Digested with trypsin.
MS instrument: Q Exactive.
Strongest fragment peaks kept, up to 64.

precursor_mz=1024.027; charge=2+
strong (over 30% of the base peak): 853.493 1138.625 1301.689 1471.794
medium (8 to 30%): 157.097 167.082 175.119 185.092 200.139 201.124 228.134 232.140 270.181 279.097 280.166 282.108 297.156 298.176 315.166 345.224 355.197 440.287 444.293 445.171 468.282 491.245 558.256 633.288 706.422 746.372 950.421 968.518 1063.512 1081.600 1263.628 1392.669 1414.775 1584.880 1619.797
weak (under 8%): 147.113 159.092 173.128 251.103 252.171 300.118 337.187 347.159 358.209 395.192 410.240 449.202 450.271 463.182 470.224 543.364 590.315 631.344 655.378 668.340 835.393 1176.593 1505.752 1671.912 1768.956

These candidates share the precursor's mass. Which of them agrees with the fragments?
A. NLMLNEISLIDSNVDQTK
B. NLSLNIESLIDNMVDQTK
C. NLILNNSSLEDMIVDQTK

B, sequence NLSLNIESLIDNMVDQTK. Matched b and y fragment ions: 4 for A, 14 for B and 4 for C.

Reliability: high, 99%
Explained peaks:
228.134 → b2
200.139 → a2
297.156 → b3-H2O
1263.628 → y11
1392.669 → y12
315.166 → b3
950.421 → y8
491.245 → y4
1063.512 → y9
1619.797 → y14
590.315 → y5
410.240 → b4-H2O
835.393 → y7
1505.752 → y13
358.209 → y3-H2O
655.378 → b6
147.113 → y1
1176.593 → y10
Probable co-eluting peptide: YDPSIGIYGLDFYVVLGR/2 at m/z 1024.03, with y1 175.119, y2 232.140, b2 279.097, y3 345.224, y4 444.293, b4 463.182, y5 543.364, b6 633.288, y6 706.422, b7 746.372, y7 853.493, y8 968.518, y9 1081.600, y10 1138.625, y11 1301.689, y12 1414.775, y13 1471.794, y14 1584.880, y15 1671.912, y16 1768.956